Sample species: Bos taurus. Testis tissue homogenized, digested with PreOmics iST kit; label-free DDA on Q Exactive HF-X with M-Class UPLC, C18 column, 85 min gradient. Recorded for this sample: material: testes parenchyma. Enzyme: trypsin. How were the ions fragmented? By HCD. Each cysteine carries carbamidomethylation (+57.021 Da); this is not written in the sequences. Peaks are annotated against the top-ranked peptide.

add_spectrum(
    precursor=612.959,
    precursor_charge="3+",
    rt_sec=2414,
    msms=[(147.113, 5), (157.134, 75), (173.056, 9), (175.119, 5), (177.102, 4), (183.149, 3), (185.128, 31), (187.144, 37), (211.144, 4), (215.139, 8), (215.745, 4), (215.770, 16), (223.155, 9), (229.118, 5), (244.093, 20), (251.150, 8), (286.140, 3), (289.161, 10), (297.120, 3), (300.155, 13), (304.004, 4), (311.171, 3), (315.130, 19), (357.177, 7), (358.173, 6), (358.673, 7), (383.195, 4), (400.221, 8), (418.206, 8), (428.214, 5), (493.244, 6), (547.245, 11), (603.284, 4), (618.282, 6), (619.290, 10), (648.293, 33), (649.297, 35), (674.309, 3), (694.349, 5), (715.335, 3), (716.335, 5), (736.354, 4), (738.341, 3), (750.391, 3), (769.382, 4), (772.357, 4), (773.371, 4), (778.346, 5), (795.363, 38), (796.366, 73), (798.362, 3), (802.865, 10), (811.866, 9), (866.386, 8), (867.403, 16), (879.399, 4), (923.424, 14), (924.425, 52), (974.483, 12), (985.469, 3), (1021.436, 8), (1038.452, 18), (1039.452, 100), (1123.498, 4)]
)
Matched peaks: 147.113 (y(1)+), 750.391 (y(6)+), 1123.498 (y(9)+), 811.866 (y(13)++), 215.139 (b(2)+), 177.102 (y(3)-H2O++), 674.309 (y(11)-NH3++), 738.341 (y(12)-H2O++), 802.865 (y(13)-H2O++), 187.144 (a(2)+)
Best candidate: TIEEQLDEEHLESHK
Match probability: 0.90
Modifications: none
Elemental formula: C77H121N21O31
Calculated monoisotopic mass: 1835.8537 Da
Explained intensity: 10%
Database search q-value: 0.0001
Protein match: Paralemmin 2 (PALM2, F1N1T3)
Location: 290-304
Taxon: Bos taurus
Neutral mass: 1835.855 Da
Another precursor seems to contribute: ALDGAFTEENR/2 at m/z 611.79, with 175.119 (y(1)+), 185.128 (b(2)+), 289.161 (y(2)+), 300.155 (b(3)+), 357.177 (b(4)+), 418.206 (y(3)+), 428.214 (b(5)+), 547.245 (y(4)+), 648.293 (y(5)+), 795.363 (y(6)+), 923.424 (y(8)+), 1038.452 (y(9)+)